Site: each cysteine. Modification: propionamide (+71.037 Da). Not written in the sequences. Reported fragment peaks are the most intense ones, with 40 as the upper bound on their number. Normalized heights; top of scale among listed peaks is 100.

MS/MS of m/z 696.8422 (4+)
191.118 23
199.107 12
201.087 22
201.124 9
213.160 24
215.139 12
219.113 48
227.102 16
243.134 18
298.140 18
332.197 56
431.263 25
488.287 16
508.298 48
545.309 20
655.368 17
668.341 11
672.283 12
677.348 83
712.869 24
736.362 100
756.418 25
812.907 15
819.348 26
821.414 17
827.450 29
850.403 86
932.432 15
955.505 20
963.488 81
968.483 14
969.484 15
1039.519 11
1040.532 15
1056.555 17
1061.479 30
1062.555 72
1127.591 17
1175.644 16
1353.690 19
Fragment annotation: 508.298 -> y(4); 655.368 -> y(5) +F; 756.418 -> y(6) +T; 827.450 -> y(7) +A; 955.505 -> y(8) +Q; 1056.555 -> y(9) +T; 1127.591 -> y(10) +A; 1353.690 -> y(12) +PE; 677.348 -> y(12)++; 712.869 -> y(13)++ +A; 812.907 -> y(15)++ +AE; 243.134 -> b(2) +LE; 672.283 -> b(6); 819.348 -> b(7) +F; 932.432 -> b(8) +L; 1061.479 -> b(9) +E; 1039.519 -> y(9)-NH3; 668.341 -> y(12)-H2O++; 215.139 -> a(2); 298.140 -> int EAP
Peptide call: LEGEDQFLEVAEAPEATQATFPVHR
Probability: 99%
Modified residues: none
Elemental formula: C123H186N32O42
Precursor mass error: -0.2 ppm
Explained intensity: 40%
Bond coverage: 15 of 24
From protein: Alpha-1B-glycoprotein (A1BG, Q2KJF1)
Species: Bos taurus
Precursor neutral mass: 2783.340 Da
Probably mixed in: LVTGSDDNCAAFFEGPPFK [z=3] - 213.160 -> b(2); 488.287 -> y(4); 545.309 -> y(5); 821.414 -> y(7); 968.483 -> y(8)

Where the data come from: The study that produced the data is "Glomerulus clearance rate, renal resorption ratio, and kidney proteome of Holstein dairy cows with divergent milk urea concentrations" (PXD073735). Taxon: Bos taurus. Conditions of this sample: strain: German Holstein; material: kidney cortex and medulla; medium: total mixed ration, 15% crude protein. Proteins were digested with trypsin. Data were collected on Q Exactive HF.